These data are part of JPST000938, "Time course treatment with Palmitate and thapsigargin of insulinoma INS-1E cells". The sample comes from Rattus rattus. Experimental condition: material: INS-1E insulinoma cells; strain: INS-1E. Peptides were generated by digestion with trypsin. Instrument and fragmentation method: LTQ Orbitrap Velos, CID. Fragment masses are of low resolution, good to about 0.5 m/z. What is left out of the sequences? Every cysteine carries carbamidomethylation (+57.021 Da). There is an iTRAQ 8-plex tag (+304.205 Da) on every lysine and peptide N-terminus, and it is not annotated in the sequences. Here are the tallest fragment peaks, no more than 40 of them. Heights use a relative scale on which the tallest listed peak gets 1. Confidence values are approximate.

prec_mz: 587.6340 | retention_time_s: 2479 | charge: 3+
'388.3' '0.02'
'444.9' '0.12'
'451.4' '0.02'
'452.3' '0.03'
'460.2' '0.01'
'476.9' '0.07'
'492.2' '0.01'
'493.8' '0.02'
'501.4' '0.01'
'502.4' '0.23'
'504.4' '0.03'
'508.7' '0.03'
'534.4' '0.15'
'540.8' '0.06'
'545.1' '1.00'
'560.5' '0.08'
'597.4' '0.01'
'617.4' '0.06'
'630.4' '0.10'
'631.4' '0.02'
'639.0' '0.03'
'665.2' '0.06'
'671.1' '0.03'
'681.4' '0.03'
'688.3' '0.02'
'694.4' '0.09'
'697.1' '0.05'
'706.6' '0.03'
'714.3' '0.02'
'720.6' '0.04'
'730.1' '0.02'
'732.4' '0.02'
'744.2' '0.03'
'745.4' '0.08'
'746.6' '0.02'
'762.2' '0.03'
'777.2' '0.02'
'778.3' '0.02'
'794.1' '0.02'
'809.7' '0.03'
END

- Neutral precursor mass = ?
  1759.880 Da. Working: subtract the proton mass 1.00728 from the m/z, then multiply by 3.

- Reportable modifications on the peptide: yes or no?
  Yes, it bears oxidation on M1 and oxidation on M10.

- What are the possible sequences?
  M(ox)LEDRDLFVM(ox)R
Confidence in the match: 0.99
Also possible: none

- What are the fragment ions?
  {"y5": 681.4, "y7^2+": 476.9, "y8^2+": 534.4, "b1": 452.3, "b3": 694.4, "b6^2+": 540.8, "b8^2+": 671.1, "b9^2+": 720.6}

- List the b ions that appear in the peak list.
  b1, b3, b6, b8 and b9.

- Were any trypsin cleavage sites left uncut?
  missed=1; after R5.

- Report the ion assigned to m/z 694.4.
  The ion b3 gives the peak at m/z 694.4; it corresponds to the first 3 residues (MLE), charge 1+.

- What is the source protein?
  Eukaryotic translation initiation factor 3 subunit A (Eif3a, Q1JU68, Rattus norvegicus), residues 753 to 763.